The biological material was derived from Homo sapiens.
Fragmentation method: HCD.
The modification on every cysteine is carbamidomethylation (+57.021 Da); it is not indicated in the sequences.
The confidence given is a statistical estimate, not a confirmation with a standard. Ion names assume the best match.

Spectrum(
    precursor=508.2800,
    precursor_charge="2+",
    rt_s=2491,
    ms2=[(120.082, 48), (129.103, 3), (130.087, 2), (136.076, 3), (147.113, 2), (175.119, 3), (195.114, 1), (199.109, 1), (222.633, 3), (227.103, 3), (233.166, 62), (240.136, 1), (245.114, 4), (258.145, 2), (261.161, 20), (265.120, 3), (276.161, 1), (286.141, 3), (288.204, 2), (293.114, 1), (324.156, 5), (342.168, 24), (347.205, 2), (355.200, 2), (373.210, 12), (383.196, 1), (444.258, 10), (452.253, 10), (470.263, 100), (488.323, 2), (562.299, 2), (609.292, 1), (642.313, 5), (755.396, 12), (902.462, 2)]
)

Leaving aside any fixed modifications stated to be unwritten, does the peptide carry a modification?
Modifications to report: none.

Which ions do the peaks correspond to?
120.08 -> Imm-F; 129.10 -> y1-H2O; 130.09 -> y1-NH3; 147.11 -> y1; 195.11 -> internal PP; 199.11 -> internal PE-CO; 227.10 -> internal PE; 233.17 -> a2; 258.15 -> y2-H2O; 261.16 -> b2; 286.14 -> internal LGD; 324.16 -> internal PPE; 355.20 -> y3-H2O; 373.21 -> y3; 383.20 -> internal LGDP; 452.25 -> y4-H2O; 470.26 -> y4; 642.31 -> y6; 755.40 -> y7; 902.46 -> y8

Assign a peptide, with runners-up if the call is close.
LFLGDPPEK
How sure: high, 99%

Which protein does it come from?
Brevican core protein (BCAN, Q96GW7), residues 259 to 267.

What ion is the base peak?
m/z 470.263 is assigned as y4, that is, the last 4 residues (PPEK), charge 1+.

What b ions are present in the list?
b2.

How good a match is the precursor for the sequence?
The mass error is +6.7 ppm, as the calculated m/z is 508.2766.